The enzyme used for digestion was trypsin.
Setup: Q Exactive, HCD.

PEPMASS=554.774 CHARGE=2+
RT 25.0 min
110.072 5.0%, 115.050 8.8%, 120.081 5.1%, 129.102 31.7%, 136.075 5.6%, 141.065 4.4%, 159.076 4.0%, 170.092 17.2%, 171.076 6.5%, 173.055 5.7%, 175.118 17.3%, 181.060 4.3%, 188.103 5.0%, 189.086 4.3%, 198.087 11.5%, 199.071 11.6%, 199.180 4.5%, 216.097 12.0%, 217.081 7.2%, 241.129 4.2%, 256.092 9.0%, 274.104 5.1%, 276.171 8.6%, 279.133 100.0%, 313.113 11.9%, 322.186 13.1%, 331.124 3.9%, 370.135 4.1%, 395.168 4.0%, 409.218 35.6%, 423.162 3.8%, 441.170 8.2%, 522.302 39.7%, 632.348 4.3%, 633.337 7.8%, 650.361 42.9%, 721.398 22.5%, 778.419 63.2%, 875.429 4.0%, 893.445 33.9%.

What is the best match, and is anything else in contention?
GGTDGAQLSFR, 99%

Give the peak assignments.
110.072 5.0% none, 115.050 8.8% b2, 120.081 5.1% imm(F), 129.102 31.7% none, 136.075 5.6% none, 141.065 4.4% int(GT-H2O), 159.076 4.0% int(GT), 170.092 17.2% none, 171.076 6.5% none, 173.055 5.7% int(DG), 175.118 17.3% y1, 181.060 4.3% none, 188.103 5.0% a3, 189.086 4.3% int(TD-CO), 198.087 11.5% b3-H2O, 199.071 11.6% int(TD-H2O), 199.180 4.5% none, 216.097 12.0% b3, 217.081 7.2% int(TD), 241.129 4.2% none, 256.092 9.0% int(GTD-H2O), 274.104 5.1% int(GTD), 276.171 8.6% none, 279.133 100.0% none, 313.113 11.9% b4-H2O, 322.186 13.1% y2, 331.124 3.9% b4, 370.135 4.1% b5-H2O, 395.168 4.0% none, 409.218 35.6% y3, 423.162 3.8% none, 441.170 8.2% b6-H2O, 522.302 39.7% y4, 632.348 4.3% y5-H2O, 633.337 7.8% y5-NH3, 650.361 42.9% y5, 721.398 22.5% y6, 778.419 63.2% y7, 875.429 4.0% y8-H2O, 893.445 33.9% y8.

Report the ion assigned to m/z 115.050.
mz=115.050; ion=b2; description=the first 2 residues (GG), charge 1+